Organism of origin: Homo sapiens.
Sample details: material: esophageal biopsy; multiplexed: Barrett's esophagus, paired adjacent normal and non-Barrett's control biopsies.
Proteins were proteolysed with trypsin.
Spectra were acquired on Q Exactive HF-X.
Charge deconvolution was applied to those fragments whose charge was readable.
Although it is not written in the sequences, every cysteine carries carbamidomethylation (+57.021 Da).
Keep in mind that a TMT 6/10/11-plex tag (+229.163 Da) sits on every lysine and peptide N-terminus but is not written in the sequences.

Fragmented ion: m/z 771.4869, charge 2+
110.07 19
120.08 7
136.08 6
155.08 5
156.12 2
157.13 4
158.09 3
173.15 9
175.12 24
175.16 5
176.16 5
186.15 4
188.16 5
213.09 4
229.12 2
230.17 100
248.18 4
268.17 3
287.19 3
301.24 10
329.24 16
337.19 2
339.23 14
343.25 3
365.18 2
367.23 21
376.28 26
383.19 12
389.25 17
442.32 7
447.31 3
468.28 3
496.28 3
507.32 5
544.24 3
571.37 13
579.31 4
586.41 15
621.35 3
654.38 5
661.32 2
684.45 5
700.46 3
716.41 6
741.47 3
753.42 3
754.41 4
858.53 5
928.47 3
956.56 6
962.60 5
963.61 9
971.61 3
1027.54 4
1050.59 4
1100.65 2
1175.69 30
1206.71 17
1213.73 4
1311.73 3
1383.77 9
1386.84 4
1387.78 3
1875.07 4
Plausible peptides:
1) VIELGTNPLK [high, 99%]
Modified residues: only the fixed ones
Formula: C65[13C]8H126N14[15N]2O19
Calculated monoisotopic mass: 1540.9594 Da
Error: -0.1 ppm
Share of listed intensity explained: 40%
Measured neutral mass: 1540.959 Da
Ions assigned:
110.07 19 ?
120.08 7 ?
136.08 6 ?
155.08 5 ?
156.12 2 ?
157.13 4 ?
158.09 3 ?
173.15 9 ?
175.12 24 ?
175.16 5 ?
176.16 5 ?
186.15 4 ?
188.16 5 ?
213.09 4 ?
229.12 2 ?
230.17 100 cleaved tag
248.18 4 ?
268.17 3 ?
287.19 3 ?
301.24 10 a1
329.24 16 b1
337.19 2 ?
339.23 14 ?
343.25 3 ?
365.18 2 ?
367.23 21 ?
376.28 26 y1
383.19 12 ?
389.25 17 ?
442.32 7 b2
447.31 3 ?
468.28 3 ?
496.28 3 ?
507.32 5 ?
544.24 3 ?
571.37 13 b3
579.31 4 ?
586.41 15 y3
621.35 3 ?
654.38 5 ?
661.32 2 ?
684.45 5 b4
700.46 3 y4
716.41 6 ?
741.47 3 b5
753.42 3 ?
754.41 4 ?
858.53 5 y6
928.47 3 ?
956.56 6 b7
962.60 5 ?
963.61 9 ?
971.61 3 y7
1027.54 4 ?
1050.59 4 ?
1100.65 2 y8
1175.69 30 ?
1206.71 17 ?
1213.73 4 y9
1311.73 3 ?
1383.77 9 ?
1386.84 4 ?
1387.78 3 ?
1875.07 4 ?